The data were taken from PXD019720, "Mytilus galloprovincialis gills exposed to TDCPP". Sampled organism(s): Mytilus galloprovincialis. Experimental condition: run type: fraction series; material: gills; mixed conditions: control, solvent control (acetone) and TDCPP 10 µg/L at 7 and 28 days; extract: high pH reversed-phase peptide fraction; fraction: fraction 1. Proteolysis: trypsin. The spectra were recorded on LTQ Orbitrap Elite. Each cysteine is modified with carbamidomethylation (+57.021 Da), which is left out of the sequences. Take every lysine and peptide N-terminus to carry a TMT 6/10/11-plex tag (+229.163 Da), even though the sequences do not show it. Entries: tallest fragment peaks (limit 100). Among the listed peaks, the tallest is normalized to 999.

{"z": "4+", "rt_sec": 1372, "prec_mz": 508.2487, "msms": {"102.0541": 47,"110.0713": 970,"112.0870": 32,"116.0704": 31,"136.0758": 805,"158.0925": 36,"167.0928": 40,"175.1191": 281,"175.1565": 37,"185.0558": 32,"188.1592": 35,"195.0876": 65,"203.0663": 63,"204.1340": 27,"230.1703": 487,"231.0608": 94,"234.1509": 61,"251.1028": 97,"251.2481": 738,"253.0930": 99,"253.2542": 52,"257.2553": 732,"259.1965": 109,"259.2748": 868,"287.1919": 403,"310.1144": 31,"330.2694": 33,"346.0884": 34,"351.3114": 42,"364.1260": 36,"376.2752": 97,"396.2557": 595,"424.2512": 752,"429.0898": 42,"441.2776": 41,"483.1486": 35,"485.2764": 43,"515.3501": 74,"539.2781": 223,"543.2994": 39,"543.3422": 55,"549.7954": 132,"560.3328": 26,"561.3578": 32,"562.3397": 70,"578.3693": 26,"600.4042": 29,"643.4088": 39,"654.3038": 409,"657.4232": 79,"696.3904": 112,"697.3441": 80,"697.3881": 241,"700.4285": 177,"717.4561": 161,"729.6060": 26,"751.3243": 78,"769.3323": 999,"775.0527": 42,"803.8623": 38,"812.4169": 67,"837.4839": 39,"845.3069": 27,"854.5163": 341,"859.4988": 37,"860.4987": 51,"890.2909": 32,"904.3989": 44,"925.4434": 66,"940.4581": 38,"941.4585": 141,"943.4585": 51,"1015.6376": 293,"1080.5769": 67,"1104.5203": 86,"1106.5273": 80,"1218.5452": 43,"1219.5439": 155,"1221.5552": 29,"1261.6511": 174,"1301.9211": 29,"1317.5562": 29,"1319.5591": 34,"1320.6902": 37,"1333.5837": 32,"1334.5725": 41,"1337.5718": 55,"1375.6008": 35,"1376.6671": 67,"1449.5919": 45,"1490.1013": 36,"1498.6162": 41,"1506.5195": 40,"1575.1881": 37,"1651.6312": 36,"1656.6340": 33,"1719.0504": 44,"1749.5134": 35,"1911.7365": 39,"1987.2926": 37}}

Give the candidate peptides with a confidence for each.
{"GHDDDYEDHGQKR": 0.99}

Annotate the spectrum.
102.0541 is immonium E, 110.0713 is immonium H, 112.0870 is immonium R-NH3, 136.0758 is immonium Y, 158.0925 is y1-NH3, 167.0928 is int(HG-CO), 175.1191 is y1, 195.0876 is int(HG), 203.0663 is int(DD-CO), 230.1703 is intact tag, 231.0608 is int(DD), 253.0930 is int(HD), 259.1965 is a1, 287.1919 is b1, 310.1144 is int(DHG), 346.0884 is int(DDD), 396.2557 is a2, 424.2512 is b2, 483.1486 is int(HDDD), 485.2764 is y6 2+, 515.3501 is y2-NH3, 539.2781 is b3, 543.3422 is int(GQK), 549.7954 is y7 2+, 643.4088 is y3-NH3, 654.3038 is b4, 700.4285 is y4-NH3, 717.4561 is y4, 751.3243 is b5-H2O, 769.3323 is b5, 803.8623 is y11 2+, 837.4839 is y5-NH3, 854.5163 is y5, 1080.5769 is y7-H2O, 1261.6511 is y8, 1376.6671 is y9, 1498.6162 is b11

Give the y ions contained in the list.
y1, y4, y5, y6, y7, y8, y9 and y11.

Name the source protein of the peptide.
Heterogeneous nuclear ribonucleoprotein K (MGAL_10B008791, A0A8B6C7U1), residues 61 to 73.